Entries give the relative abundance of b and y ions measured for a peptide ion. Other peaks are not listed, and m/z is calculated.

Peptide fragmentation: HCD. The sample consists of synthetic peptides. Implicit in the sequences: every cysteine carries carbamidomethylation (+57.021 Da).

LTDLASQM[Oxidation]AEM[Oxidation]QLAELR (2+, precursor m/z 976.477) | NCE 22
175.119	721	y1
215.139	45	b2
288.203	842	y2
330.166	350	b3
417.246	996	y3
443.250	279	b4
488.283	999	y4
514.287	663	b5
601.367	310	y5
612.292	28	y10^2+
676.321	86	y11^2+
719.837	229	y12^2+
755.355	314	y13^2+
811.897	313	y14^2+
869.411	284	y15^2+
876.461	533	y7
919.935	81	y16^2+
947.450	237	b9
1005.503	409	y8
1076.541	719	y9
1223.576	673	y10
1351.634	421	y11
1438.667	876	y12
1464.671	315	b13
1509.704	297	y13
1535.708	285	b14
1664.751	239	b15
1777.835	228	b16

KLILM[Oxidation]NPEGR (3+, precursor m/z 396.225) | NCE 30
175.119	207	y1
229.622	659	y4^2+
232.140	334	y2
242.186	65	b2
308.199	66	b5^2+
355.270	273	b3
361.183	348	y3
458.236	999	y4
468.354	693	b4
572.279	246	y5
615.390	124	b5
729.433	41	b6

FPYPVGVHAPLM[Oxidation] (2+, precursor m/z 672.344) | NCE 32
166.053	305	y1
245.128	666	b2
279.137	118	y2
376.190	672	y3
408.192	236	b3
447.227	233	y4
449.235	90	b8^2+
468.752	338	y9^2+
484.753	109	b9^2+
505.245	31	b4
550.284	119	y10^2+
584.286	160	y5
589.821	36	b11^2+
598.810	86	y11^2+
604.313	24	b5
661.334	21	b6
683.354	19	y6
740.376	194	y7
760.403	47	b7
839.444	129	y8
897.462	96	b8
936.497	999	y9
968.499	215	b9
1065.552	15	b10
1099.560	251	y10
1178.636	41	b11
1196.613	38	y11

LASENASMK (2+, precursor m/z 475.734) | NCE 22
147.113	20	y1
185.128	440	b2
272.160	28	b3
278.153	13	y2
365.185	30	y3
383.674	77	y7^2+
401.203	6	b4
419.192	28	y8^2+
436.222	16	y4
515.246	4	b5
550.265	63	y5
586.283	4	b6
679.308	63	y6
766.340	999	y7
804.356	5	b8
837.377	302	y8

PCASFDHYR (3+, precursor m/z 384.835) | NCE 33
175.119	999	y1
238.124	311	y3^2+
258.091	182	b2
329.128	75	b3
338.182	490	y2
369.172	115	y5^2+
412.688	214	y6^2+
416.160	125	b4
475.241	736	y3
590.268	311	y4
737.337	253	y5
824.369	533	y6
895.406	164	y7

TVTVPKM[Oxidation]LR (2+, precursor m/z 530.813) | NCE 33
175.119	193	y1
201.123	640	b2
302.171	439	b3
330.697	362	y5^2+
380.231	81	y6^2+
430.755	288	y7^2+
435.238	22	y3
480.289	69	y8^2+
660.386	999	y5
759.455	113	y6
860.502	484	y7

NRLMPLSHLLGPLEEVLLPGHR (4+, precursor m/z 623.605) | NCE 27
175.119	62	y1
233.630	200	y4^2+
290.172	69	y5^2+
369.199	49	y3
396.248	38	y7^2+
466.252	999	y4
475.255	47	b8^2+
524.629	51	b14^3+
531.797	74	b9^2+
567.643	36	b15^3+
579.336	287	y5
588.340	93	b10^2+
616.850	168	b11^2+
638.361	32	b17^3+
692.420	316	y6
715.412	57	y13^2+
721.919	226	b13^2+
786.440	337	b14^2+
791.489	81	y7
850.961	838	b15^2+
900.495	470	b16^2+
957.037	283	b17^2+

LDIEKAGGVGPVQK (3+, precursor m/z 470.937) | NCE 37
138.089	10	y2^2+
147.113	251	y1
229.118	645	b2
236.150	119	y4^2+
264.661	11	y5^2+
275.171	361	y2
374.240	140	y3
470.782	275	y10^2+
471.293	502	y4
528.314	836	y5
535.304	48	y11^2+
591.846	36	y12^2+
627.382	183	y6
649.359	97	y13^2+
684.404	238	y7
741.425	748	y8
784.420	41	b8
812.462	999	y9
940.557	293	y10
1069.600	116	y11

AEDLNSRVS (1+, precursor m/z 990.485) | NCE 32
316.114	197	b3
361.219	34	y3
429.198	41	b4
448.251	62	y4
543.241	56	b5
562.294	32	y5
630.273	75	b6
675.378	999	y6
786.374	421	b7
790.405	291	y7
885.442	187	b8

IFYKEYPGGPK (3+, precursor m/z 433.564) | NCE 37
147.113	345	y1
244.166	184	y2
261.160	117	b2
301.187	157	y3
358.208	250	y4
438.235	120	y8^2+
455.261	999	y5
618.325	262	y6
747.367	268	y7
875.462	285	y8

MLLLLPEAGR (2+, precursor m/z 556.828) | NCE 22
175.119	9	y1
245.132	349	b2
265.140	10	y5^2+
321.682	25	y6^2+
358.216	353	b3
378.224	8	y7^2+
432.220	8	y4
434.766	88	y8^2+
471.300	376	b4
491.308	11	y9^2+
529.273	999	y5
584.384	295	b5
642.357	469	y6
755.441	357	y7
868.525	327	y8
981.609	24	y9